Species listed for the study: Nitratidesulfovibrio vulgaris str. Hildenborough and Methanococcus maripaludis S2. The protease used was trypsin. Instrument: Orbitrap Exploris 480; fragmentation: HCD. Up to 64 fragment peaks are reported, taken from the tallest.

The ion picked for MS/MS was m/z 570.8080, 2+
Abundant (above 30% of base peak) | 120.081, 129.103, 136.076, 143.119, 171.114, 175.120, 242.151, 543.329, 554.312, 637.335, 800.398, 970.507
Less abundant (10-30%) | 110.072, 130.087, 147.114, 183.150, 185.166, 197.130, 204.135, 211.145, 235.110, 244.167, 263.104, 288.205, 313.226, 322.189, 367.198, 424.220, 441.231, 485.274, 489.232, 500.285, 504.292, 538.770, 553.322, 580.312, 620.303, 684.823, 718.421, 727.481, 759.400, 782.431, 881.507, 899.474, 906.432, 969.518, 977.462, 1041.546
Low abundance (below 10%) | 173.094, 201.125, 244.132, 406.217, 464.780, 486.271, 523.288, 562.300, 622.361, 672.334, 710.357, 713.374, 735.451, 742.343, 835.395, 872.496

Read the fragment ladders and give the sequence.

Precursor m/z 570.8080, charge 2+, neutral mass 1139.601 Da.

y series (read from the C-terminus; start 19.018, water plus a proton):
y1 147.114: +128.096 = K
y2 204.135: +57.021 = G
y3 367.198: +163.063 = Y
y4 424.220: +57.022 = G
y5 523.288: +99.068 = V
y6 580.312: +57.024 = G
y7 637.335: +57.023 = G
y8 800.398: +163.063 = Y
y9 899.474: +99.076 = V
y10 970.507: +71.033 = A
y11 1041.546: +71.039 = A
End of the y ladder to MH+: 99.06 = V

In the b series, reading runs from the N-terminus and begins at a proton (1.007):
b2 171.114: +170.107 = a gap, perhaps A + V, or G + L/I
b3 242.151: +71.037 = A

The spectrum is assigned to VAAVYGGVGYGK, calculated mass 1139.598 Da.

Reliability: very high
Peak identities: y1-H2O+ = 129.103, y1-NH3+ = 130.087, imm Y = 136.076, a2+ = 143.119, y1+ = 147.114, b2+ = 171.114, y2+ = 204.135, b3+ = 242.151, y3+ = 367.198, y4+ = 424.220, b5-H2O+ = 486.271, y5+ = 523.288, precursor-NH3++ = 562.300, y6+ = 580.312, y7-NH3+ = 620.303, y7+ = 637.335, y8+ = 800.398, y9+ = 899.474, y10+ = 970.507, y11+ = 1041.546